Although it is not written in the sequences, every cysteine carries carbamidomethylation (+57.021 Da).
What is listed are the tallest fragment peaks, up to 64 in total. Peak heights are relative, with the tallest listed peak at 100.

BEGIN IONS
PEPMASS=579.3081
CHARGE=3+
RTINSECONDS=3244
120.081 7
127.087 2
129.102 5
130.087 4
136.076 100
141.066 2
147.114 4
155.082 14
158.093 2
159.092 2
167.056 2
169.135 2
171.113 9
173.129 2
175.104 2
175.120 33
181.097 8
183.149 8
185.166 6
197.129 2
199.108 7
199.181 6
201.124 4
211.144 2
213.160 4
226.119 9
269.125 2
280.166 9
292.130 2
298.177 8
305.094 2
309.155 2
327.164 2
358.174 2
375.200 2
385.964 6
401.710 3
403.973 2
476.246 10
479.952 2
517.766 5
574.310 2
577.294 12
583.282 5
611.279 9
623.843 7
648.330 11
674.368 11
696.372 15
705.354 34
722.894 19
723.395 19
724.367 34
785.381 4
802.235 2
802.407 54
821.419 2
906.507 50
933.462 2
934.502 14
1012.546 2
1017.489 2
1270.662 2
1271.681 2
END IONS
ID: not identified
Precursor neutral mass: 1734.902 Da

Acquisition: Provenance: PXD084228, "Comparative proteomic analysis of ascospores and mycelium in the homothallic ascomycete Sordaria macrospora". The sample was taken from Sordaria macrospora. Mycelium (liquid SWG, 4 days) or ascospores (solid SWG, 9-12 days) ground in liquid nitrogen, lysed; 12% SDS-PAGE lanes cut into 6 slices, in-gel digestion, C18 STAGE tips; nanoLC C18 on Q Exactive HF, data-dependent top-10 HCD. Sample conditions: genotype: wild type; medium: SWG medium. Proteins were cut into peptides with trypsin. Fragment spectra were generated by HCD and measured on Q Exactive HF.